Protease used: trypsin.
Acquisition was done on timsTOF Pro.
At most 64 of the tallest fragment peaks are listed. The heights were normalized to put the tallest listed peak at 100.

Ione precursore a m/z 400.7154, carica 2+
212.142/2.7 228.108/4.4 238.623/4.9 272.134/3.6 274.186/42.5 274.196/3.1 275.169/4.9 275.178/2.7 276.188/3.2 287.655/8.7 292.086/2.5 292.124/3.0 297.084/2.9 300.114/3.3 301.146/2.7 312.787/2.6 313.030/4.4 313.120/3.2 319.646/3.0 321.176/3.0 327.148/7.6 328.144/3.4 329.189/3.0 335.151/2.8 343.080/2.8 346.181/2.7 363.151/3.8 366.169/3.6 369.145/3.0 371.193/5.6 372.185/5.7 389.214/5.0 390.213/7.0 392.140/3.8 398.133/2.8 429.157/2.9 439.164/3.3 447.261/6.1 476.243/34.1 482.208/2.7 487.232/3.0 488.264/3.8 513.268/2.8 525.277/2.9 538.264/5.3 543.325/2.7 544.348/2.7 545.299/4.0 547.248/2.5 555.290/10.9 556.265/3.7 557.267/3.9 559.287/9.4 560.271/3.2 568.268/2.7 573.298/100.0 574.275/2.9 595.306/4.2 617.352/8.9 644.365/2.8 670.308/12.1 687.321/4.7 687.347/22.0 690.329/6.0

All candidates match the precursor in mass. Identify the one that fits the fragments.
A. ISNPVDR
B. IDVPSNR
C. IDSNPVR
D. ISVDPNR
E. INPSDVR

E
Per candidate, the matched b and y ions number 2 for A, 1 for B, 2 for C, 1 for D and 6 for E.

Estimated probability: 0.99
Matched peaks: 274.186 y2, 389.214 y3, 476.243 y4, 238.623 y4^2+, 573.298 y5, 687.347 y6, 372.185 y3-NH3, 555.290 y5-H2O, 556.265 y5-NH3, 670.308 y6-NH3